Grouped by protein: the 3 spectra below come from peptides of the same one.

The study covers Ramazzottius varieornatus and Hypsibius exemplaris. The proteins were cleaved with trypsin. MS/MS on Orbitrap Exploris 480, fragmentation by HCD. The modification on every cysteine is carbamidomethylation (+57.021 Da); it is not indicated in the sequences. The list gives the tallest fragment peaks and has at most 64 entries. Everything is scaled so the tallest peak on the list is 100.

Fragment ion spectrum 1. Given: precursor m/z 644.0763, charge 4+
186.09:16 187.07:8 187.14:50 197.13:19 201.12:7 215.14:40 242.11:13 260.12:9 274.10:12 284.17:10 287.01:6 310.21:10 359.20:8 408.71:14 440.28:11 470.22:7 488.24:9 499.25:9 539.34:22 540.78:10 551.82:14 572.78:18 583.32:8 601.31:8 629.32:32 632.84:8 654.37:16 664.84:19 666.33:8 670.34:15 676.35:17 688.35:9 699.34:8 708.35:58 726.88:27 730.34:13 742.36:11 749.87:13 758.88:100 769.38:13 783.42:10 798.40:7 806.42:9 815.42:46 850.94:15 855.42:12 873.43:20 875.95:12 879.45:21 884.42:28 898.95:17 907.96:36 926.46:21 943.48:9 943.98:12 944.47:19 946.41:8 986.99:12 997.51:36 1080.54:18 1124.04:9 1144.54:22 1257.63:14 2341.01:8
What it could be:
  ITISGESAGGALTSALM(ox)LDDDVRHK [firm]
Fragment annotation: 758.88 (y13(2+)), 708.35 (y12(2+)), 187.14 (a2), 815.42 (y14(2+)), 215.14 (b2), 997.51 (y8), 907.96 (y17(2+)), 629.32 (y10(2+)), 884.42 (y7), 726.88 (y13-64(2+)), 1144.54 (y9), 539.34 (y4), 879.45 (y16(2+)), 926.46 (b11-18), 873.43 (b10), 944.47 (b11), 664.84 (y11(2+)), 197.13 (b2-18), 1080.54 (y9-64), 572.78 (y9(2+)), 676.35 (y12-64(2+)), 898.95 (y17-18(2+)), 654.37 (y5), 186.09 (internal AGG), 850.94 (y15(2+)), 670.34 (b7-18), 1257.63 (y10), 242.11 (internal TSA-18), 749.87 (y13-18(2+)), 875.95 (y17-64(2+)), 986.99 (y19(2+)), 855.42 (b10-18), 274.10 (internal SGE), 440.28 (y3), 310.21 (b3-18), 540.78 (y9-64(2+)), 783.42 (y14-64(2+)), 284.17 (y2), 688.35 (b7), 260.12 (internal TSA), 806.42 (y14-18(2+)), 499.25 (y8(2+)), 943.48 (y18(2+)), 632.84 (y11-64(2+)), 187.07 (internal GE), 601.31 (b6), 699.34 (y12-18(2+)), 359.20 (internal TISG), 798.40 (b9-18), 201.12 (internal IS)

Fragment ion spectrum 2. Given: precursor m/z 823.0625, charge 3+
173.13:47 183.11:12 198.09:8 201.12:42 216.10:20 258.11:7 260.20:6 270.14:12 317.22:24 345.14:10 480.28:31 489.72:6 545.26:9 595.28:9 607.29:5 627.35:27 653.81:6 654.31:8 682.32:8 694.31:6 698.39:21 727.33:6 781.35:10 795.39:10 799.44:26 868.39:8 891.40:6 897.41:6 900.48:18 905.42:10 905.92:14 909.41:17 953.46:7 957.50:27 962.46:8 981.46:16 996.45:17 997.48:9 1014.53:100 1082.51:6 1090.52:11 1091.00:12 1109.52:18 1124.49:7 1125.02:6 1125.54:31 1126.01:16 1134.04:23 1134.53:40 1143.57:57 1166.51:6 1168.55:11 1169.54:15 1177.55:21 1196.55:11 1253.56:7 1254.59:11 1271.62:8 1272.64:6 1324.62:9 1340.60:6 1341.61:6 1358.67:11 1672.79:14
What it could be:
  LSSGAELHGEQSQEGGTTAFYGIK [firm]
Fragment annotation: 1014.53 (y10), 1143.57 (y11), 173.13 (a2), 201.12 (b2), 480.28 (y4), 627.35 (y5), 957.50 (y9), 799.44 (y7), 317.22 (y3), 1134.04 (y22(2+)), 1177.55 (y23(2+)), 698.39 (y6), 216.10 (internal QS), 900.48 (y8), 1109.52 (b11), 981.46 (b10), 905.92 (y17(2+) 13C), 1672.79 (y16), 270.14 (b3-18), 183.11 (b2-18), 1358.67 (y13), 1254.59 (y12-17), 1168.55 (y23-18(2+)), 1196.55 (b12), 1090.52 (y21(2+)), 345.14 (internal EQS), 905.42 (y17(2+)), 795.39 (b8), 1324.62 (b13), 545.26 (b6), 198.09 (internal QS-18), 654.31 (b13-18(2+) 13C), 1271.62 (y12), 953.46 (y18-17(2+)), 258.11 (internal EQ), 653.81 (b13-18(2+)), 260.20 (y2), 1341.61 (y13-17), 1125.02 (y22-18(2+)), 727.33 (b14(2+))

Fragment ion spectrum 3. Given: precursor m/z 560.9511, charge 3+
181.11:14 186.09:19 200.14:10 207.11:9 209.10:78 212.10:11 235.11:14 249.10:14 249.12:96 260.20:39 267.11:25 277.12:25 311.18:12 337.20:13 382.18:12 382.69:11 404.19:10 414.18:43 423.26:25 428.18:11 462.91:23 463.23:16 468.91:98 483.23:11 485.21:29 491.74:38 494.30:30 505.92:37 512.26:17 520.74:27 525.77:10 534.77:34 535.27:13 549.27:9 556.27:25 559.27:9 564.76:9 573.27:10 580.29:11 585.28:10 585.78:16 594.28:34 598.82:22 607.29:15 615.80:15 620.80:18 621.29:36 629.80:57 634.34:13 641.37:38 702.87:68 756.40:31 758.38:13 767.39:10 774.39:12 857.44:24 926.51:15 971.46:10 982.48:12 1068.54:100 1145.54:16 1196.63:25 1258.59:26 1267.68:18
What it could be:
  FEHAKPNTDFAYLK [firm]
Fragment annotation: 1068.54 (y9), 468.91 (y12(3+)), 249.12 (a2), 209.10 (internal HA), 702.87 (y12(2+)), 629.80 (b11(2+)), 414.18 (b3), 260.20 (y2), 641.37 (y5), 621.29 (b11-17(2+)), 594.28 (b10(2+)), 534.77 (y9(2+)), 756.40 (y6), 494.30 (y4), 485.21 (b4), 520.74 (b9(2+)), 1258.59 (b11), 267.11 (internal EH), 277.12 (b2), 1196.63 (y10), 423.26 (y3), 857.44 (y7), 598.82 (y10(2+)), 1267.68 (y11), 620.80 (b11-18(2+)), 463.23 (b8(2+)), 181.11 (internal HA-28), 249.10 (internal EH-18), 235.11 (internal AY), 337.20 (internal HAK), 634.34 (y11(2+)), 758.38 (y13-18(2+)), 382.18 (internal FAY), 212.10 (internal PN), 428.18 (internal PNTD), 404.19 (b7-17(2+)), 767.39 (y13(2+)), 525.77 (y9-18(2+)), 200.14 (internal AK), 585.28 (b10-18(2+)), 207.11 (internal AY-28)

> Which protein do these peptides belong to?
Carboxylic ester hydrolase (RvY_03940-1, A0A1D1UT99, Ramazzottius varieornatus).

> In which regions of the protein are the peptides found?
LSSGAELHGEQSQEGGTTAFYGIK (31-54), FEHAKPNTDFAYLK (61-74), ITISGESAGGALTSALMLDDDVRHK (206-230).

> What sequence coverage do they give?
Of 547 residues, they cover 63 (12%).